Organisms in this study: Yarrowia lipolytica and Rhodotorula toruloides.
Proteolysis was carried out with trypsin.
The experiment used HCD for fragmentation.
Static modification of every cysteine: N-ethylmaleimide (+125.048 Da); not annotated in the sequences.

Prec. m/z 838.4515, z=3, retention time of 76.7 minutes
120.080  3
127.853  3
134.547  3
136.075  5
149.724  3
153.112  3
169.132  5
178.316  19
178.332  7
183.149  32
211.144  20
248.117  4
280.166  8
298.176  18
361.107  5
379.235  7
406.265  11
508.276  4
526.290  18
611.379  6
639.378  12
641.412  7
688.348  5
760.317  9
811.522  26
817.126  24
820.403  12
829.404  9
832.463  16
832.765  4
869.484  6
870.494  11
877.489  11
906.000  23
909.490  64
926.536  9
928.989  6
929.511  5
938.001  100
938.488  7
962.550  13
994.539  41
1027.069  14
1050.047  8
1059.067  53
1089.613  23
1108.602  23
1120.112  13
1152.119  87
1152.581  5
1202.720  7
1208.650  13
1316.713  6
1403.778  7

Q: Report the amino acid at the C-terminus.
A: It is lysine (K).

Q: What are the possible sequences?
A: PLSVELGPGLM(ox)SNIYDGIQRPLK [high]; else PLSVELGP(ox)GLMSNIYDGIQRPLK [very low]
Same sequence; the site is what is uncertain.

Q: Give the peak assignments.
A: 938.001 y(17)^2+, 1152.119 y(21)^2+, 909.490 y(16)^2+, 1059.067 y(19)^2+, 994.539 y(18)^2+, 183.149 a(2), 811.522 y(7), 817.126 p-CH4SO^3+, 1089.613 y(9), 906.000 y(17)-CH4SO^2+, 1108.602 y(20)^2+, 211.144 b(2), 526.290 b(5), 298.176 b(3), 832.463 p-H2O^3+, 1027.069 y(19)-CH4SO^2+, 1120.112 y(21)-CH4SO^2+, 962.550 y(18)-CH4SO^2+, 1208.650 y(22)^2+, 639.378 b(6), 406.265 y(7)^2+, 877.489 y(16)-CH4SO^2+, 926.536 y(8), 1050.047 y(19)-H2O^2+, 280.166 b(3)-H2O, 1403.778 y(12), 379.235 b(4)-H2O, 641.412 y(5), 928.989 y(17)-H2O^2+, 611.379 a(6), 136.075 Imm-Y, 508.276 b(5)-H2O